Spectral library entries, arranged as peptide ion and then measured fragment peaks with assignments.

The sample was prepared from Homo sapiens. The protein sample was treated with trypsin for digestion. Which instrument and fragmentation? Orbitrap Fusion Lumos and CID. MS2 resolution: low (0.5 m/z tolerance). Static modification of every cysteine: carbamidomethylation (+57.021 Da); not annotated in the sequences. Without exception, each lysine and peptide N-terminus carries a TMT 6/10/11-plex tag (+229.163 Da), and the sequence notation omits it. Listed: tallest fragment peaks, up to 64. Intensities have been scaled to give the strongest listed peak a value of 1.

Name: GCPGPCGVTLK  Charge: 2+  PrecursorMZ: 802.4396
230.11 : 0.055
287.19 : 0.073 = b1
376.28 : 0.298 = y1
419.20 : 0.267 = a2
447.21 : 0.398 = b2
473.27 : 0.103
474.24 : 0.045
489.34 : 0.144 = y2
530.70 : 0.036 = y8^2+
573.32 : 0.038
579.32 : 0.215 = y9^2+
590.41 : 0.354 = y3
601.30 : 0.177 = b4
618.38 : 0.054
659.36 : 0.073 = y10^2+
661.45 : 0.059
688.41 : 0.229
689.35 : 0.761 = y4
690.12 : 0.041
723.33 : 0.038
724.19 : 0.055
736.19 : 0.035
744.97 : 0.062
746.48 : 0.165 = y5
747.86 : 0.055
756.90 : 0.122
758.33 : 0.034
764.24 : 0.034
766.42 : 0.036
767.37 : 0.044
770.43 : 0.119
771.41 : 0.052
774.54 : 0.262
779.29 : 0.037
780.45 : 0.171
784.41 : 0.456
785.46 : 0.616
793.43 : 0.179 = precursor-H2O^2+
830.42 : 0.034 = a6
858.36 : 0.086 = b6
862.47 : 0.034
906.51 : 0.048 = y6
915.42 : 0.073 = b7
986.48 : 0.072
1003.55 : 0.238 = y7
1014.46 : 0.204 = b8
1060.57 : 0.096 = y8
1115.51 : 0.162 = b9
1130.42 : 0.039
1131.44 : 0.123
1157.64 : 1.000 = y9
1158.54 : 0.070 = y9 13C
1210.61 : 0.059 = b10-H2O
1228.60 : 0.189 = b10
1235.61 : 0.038
1246.60 : 0.071
1316.55 : 0.038
1317.68 : 0.060 = y10
1374.66 : 0.156
1445.74 : 0.320
1446.73 : 0.305
1447.69 : 0.146
1448.72 : 0.211
1449.70 : 0.226
ID confidence: high

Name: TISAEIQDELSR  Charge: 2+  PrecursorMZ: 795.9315
230.19 : 0.057
331.21 : 0.159 = b1
375.15 : 0.168 = y3
376.19 : 0.065
444.24 : 0.193 = b2
486.28 : 0.128 = y4-H2O or y8-H2O^2+
504.26 : 0.873 = y4
531.38 : 0.087 = b3
549.54 : 0.060
584.21 : 0.075 = b4-H2O
602.29 : 0.195 = b4
619.20 : 0.072 = y5
689.35 : 0.102
703.38 : 0.093 = a5
707.03 : 0.140
707.81 : 0.114
727.33 : 0.094
730.31 : 0.052 = y6-NH3
731.38 : 0.581 = b5
747.30 : 0.128 = y6
757.50 : 0.099
764.03 : 0.071
765.17 : 0.092
768.48 : 0.070
770.45 : 0.055
771.54 : 0.073
773.89 : 0.212
774.98 : 0.077
776.77 : 0.066
777.95 : 0.167
778.77 : 0.070
779.40 : 0.197
781.06 : 0.118
784.24 : 0.104
784.94 : 0.083
787.01 : 0.593 = precursor-H2O^2+
843.54 : 0.056
844.46 : 0.287 = b6
845.38 : 0.084 = b6 13C
860.36 : 0.311 = y7
861.37 : 0.064 = y7 13C
882.46 : 0.058
889.04 : 0.056
914.86 : 0.053
972.44 : 0.288 = b7 or y8-NH3
989.53 : 0.141 = y8
1005.18 : 0.084
1033.62 : 0.259
1045.43 : 0.055
1060.53 : 0.227 = y9
1067.59 : 0.056
1087.53 : 1.000 = b8
1147.57 : 0.532 = y10
1216.59 : 0.324 = b9
1260.54 : 0.377 = y11
1329.65 : 0.112 = b10
1361.63 : 0.177
1398.59 : 0.082
1416.73 : 0.096 = b11
1432.70 : 0.210
1433.68 : 0.269
1434.72 : 0.180
1435.68 : 0.160
1436.65 : 0.242
ID confidence: high

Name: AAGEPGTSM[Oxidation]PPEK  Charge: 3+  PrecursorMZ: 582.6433
217.07 : 0.014
301.68 : 0.058 = y3^2+
350.23 : 1.000 = y4^2+
376.30 : 0.043 = y1
407.25 : 0.026 = b7^2+
423.80 : 0.097 = y5^2+
432.75 : 0.028
441.77 : 0.046 = b8-H2O^2+
450.63 : 0.020
467.29 : 0.039 = y6^2+
472.18 : 0.035
473.49 : 0.011
474.32 : 0.025
483.23 : 0.025
505.36 : 0.021 = y2
506.30 : 0.214
515.31 : 0.418 = b9-H2O^2+
516.36 : 0.024
517.62 : 0.020
524.23 : 0.027 = b9^2+
550.85 : 0.019
555.39 : 0.022
557.29 : 0.012
558.29 : 0.117 = b4
559.25 : 0.012 = b4 13C
561.31 : 0.073
562.02 : 0.028
564.79 : 0.019
570.66 : 0.250
572.79 : 0.015
573.81 : 0.042
576.83 : 0.012
594.85 : 0.063 = y9^2+
602.35 : 0.083 = y3
603.20 : 0.013 = y3 13C
645.36 : 0.014
685.67 : 0.011
698.42 : 0.011
699.41 : 0.462 = y4
700.34 : 0.044 = y4 13C
712.37 : 0.012 = b6
795.36 : 0.012
813.42 : 0.076 = b7
846.46 : 0.014
882.43 : 0.019
900.44 : 0.047 = b8
916.41 : 0.018
1029.46 : 0.100 = b9-H2O
1030.43 : 0.020 = b9-H2O 13C
1047.47 : 0.274 = b9
1048.43 : 0.037 = b9 13C
ID confidence: high

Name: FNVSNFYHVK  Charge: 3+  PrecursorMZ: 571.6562
230.22 : 0.059
237.16 : 0.050
301.13 : 0.055
306.90 : 0.503 = y3^2+
330.40 : 0.064
356.16 : 0.086
376.27 : 0.969 = y1
377.29 : 0.271
387.41 : 0.095 = b5-H2O^2+
388.42 : 0.157 = y4^2+
420.86 : 0.060
433.33 : 0.089
459.24 : 0.095
462.35 : 0.048
470.04 : 0.284 = b6^2+
475.32 : 1.000 = y2
476.32 : 0.393 = y2 13C
477.39 : 0.050
491.34 : 0.071 = b2
501.35 : 0.083
503.39 : 0.081
518.87 : 0.064 = y6^2+
541.50 : 0.051
544.45 : 0.077
550.67 : 0.079
551.87 : 0.053
554.12 : 0.096
555.53 : 0.077
560.10 : 0.167
560.91 : 0.076
562.18 : 0.086 = y7^2+
563.09 : 0.123
566.17 : 0.323
590.31 : 0.081 = b3
606.13 : 0.218
611.32 : 0.088
612.38 : 0.765 = y3
613.37 : 0.445
614.23 : 0.056
619.75 : 0.215 = b8^2+
620.35 : 0.937
641.46 : 0.072
655.75 : 0.068
660.59 : 0.054
669.72 : 0.436 = b9^2+
670.35 : 0.095
677.40 : 0.058 = b4
678.49 : 0.061
742.93 : 0.051
775.43 : 0.119 = y4
776.46 : 0.122
778.35 : 0.109
778.98 : 0.203
780.22 : 0.160
787.40 : 0.090
788.35 : 0.089
791.40 : 0.303 = b5
792.41 : 0.276
938.47 : 0.273 = b6
939.49 : 0.359
940.46 : 0.057
1101.55 : 0.240 = b7
1102.55 : 0.573
1103.53 : 0.091
ID confidence: high

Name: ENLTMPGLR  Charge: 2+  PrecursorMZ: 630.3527
230.19 : 0.151
268.17 : 0.069
331.23 : 0.129 = a1
359.25 : 0.229 = b1
376.27 : 0.202
382.21 : 0.056
402.22 : 0.064
425.24 : 0.465 = y4-NH3
442.28 : 0.279 = y4
473.28 : 0.201 = b2
524.28 : 0.133
529.14 : 0.055
558.36 : 0.154 = a3
569.16 : 0.060
572.37 : 0.125
573.34 : 0.185 = y5
586.30 : 0.272 = b3
587.23 : 0.070 = b3 13C
591.52 : 0.068
594.35 : 0.130
597.48 : 0.073
598.25 : 0.109
599.37 : 0.087
600.36 : 0.152
602.25 : 0.110
607.45 : 0.062
608.37 : 0.396
609.34 : 0.160
612.42 : 0.195
613.50 : 0.123
614.62 : 0.056
615.58 : 0.055
618.49 : 0.078
619.31 : 0.139
621.48 : 0.882 = precursor-H2O^2+
643.36 : 0.099
649.73 : 0.285
669.42 : 0.146 = b4-H2O
674.41 : 0.343 = y6
684.41 : 0.054
687.38 : 0.403 = b4
693.75 : 0.058
757.47 : 0.060
767.37 : 0.057
774.32 : 0.111
775.08 : 0.083
782.40 : 0.064
787.55 : 0.284 = y7
788.50 : 0.131 = y7 13C
790.48 : 0.092 = a5
800.40 : 0.243 = b5-H2O
818.41 : 1.000 = b5
884.37 : 0.065
901.51 : 0.433 = y8
902.50 : 0.060 = y8 13C
972.44 : 0.236 = b7
1030.50 : 0.153
1057.58 : 0.079 = a8
1085.59 : 0.315 = b8
1101.55 : 0.389
1102.56 : 0.446
1103.56 : 0.216
1104.55 : 0.267
1105.52 : 0.275
ID confidence: high